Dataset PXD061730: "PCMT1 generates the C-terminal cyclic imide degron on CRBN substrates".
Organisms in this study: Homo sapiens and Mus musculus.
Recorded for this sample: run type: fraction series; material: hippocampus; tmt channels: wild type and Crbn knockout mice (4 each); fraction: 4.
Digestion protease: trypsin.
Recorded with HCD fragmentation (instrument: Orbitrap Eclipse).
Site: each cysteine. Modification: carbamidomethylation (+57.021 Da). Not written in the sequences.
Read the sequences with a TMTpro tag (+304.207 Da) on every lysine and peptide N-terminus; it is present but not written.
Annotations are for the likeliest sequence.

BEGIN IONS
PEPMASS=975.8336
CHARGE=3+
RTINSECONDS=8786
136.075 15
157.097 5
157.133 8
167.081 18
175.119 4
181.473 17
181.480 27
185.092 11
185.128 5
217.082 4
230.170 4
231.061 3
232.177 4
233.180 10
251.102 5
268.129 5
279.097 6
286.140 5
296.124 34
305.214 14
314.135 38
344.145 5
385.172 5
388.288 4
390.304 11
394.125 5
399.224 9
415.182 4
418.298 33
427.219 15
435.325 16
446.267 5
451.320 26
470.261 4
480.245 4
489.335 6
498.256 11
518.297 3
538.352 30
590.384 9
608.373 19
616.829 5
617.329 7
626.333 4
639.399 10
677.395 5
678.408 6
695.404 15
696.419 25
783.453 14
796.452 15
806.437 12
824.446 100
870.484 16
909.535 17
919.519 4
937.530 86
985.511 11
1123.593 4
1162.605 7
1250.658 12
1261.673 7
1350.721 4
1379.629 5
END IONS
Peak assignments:
y1: 451.320
y2: 538.352
y3: 639.399
y4: 696.419
y5: 783.453
y6: 870.484
y7: 985.511
b1: 418.298
b2: 608.373
b3: 695.404
b4: 824.446
b5: 937.530
b8: 1250.658
y4-H2O: 678.408
b3-H2O: 677.395
b4-H2O: 806.437
b5-H2O: 919.519
a1: 390.304
a4: 796.452
a5: 909.535
int. PS-CO: 157.097
int. IA-CO: 157.133
int. PS-H2O: 167.081
int. PS: 185.092
int. IA: 185.128
int. SE: 217.082
int. DD: 231.061
int. DY-CO: 251.102
int. DY: 279.097
int. PSE-H2O: 296.124
int. PSE: 314.135
int. IDD: 344.145
int. DDY: 394.125
int. AIDD: 415.182
int. SEIP: 427.219
int. PSEIA: 498.256
immonium Y: 136.075
whole tag: 305.214
Likeliest peptide: LW[+3.9949]SEIPSEIAIDDYDSSGTSK
Estimated probability: 0.90
PTMs: oxidation to kynurenine on W2
Bond coverage: 13 of 20
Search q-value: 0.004
From protein: Inositol 1,4,5-trisphosphate-gated calcium channel ITPR1 (Itpr1, P11881)
Organism: Mus musculus
Observed mass: 2924.479 Da